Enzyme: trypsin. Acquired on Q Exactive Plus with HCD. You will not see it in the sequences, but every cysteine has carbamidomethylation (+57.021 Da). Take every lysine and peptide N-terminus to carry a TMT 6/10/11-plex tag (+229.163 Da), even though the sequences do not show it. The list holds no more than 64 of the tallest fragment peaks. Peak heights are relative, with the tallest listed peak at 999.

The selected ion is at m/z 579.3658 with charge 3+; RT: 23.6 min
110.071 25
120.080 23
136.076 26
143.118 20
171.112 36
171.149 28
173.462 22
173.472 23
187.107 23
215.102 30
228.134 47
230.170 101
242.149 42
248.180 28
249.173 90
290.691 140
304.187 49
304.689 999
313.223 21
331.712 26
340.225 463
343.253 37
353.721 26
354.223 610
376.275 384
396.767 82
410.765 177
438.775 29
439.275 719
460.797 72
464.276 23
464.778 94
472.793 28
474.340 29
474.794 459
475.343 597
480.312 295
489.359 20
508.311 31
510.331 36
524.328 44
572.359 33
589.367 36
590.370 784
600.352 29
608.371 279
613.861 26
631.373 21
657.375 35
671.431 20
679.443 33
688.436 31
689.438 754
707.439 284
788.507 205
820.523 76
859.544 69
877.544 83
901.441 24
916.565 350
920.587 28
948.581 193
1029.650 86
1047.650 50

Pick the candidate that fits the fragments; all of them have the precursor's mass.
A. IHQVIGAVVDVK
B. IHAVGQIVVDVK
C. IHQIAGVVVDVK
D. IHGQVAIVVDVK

Chosen: A (IHQVIGAVVDVK). b and y ions matched to peaks: 23 for A, 15 for B, 14 for C and 12 for D.

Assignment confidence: very strong
Fragment assignments: {"b3^2": 304.69, "y3": 590.37, "y4": 689.44, "b6^2": 439.28, "b4^2": 354.22, "y2": 475.34, "b7^2": 474.79, "y1": 376.28, "y7": 916.57, "b2": 480.31, "b4": 707.44, "b3": 608.37, "y5": 788.51, "b7": 948.58, "b5^2": 410.77, "whole tag": 230.17, "y8": 1029.65, "b6": 877.54, "b5": 820.52, "y6": 859.54, "b8": 1047.65, "internal QV": 228.13, "b8^2": 524.33, "internal IGA": 242.15, "b1": 343.25, "internal IG": 171.11, "y3-18": 572.36, "a4": 679.44, "internal VD": 215.10, "a7": 920.59, "imm(H)": 110.07, "internal VD-28": 187.11, "b10^2": 631.37, "y4-18": 671.43, "internal IG-28": 143.12}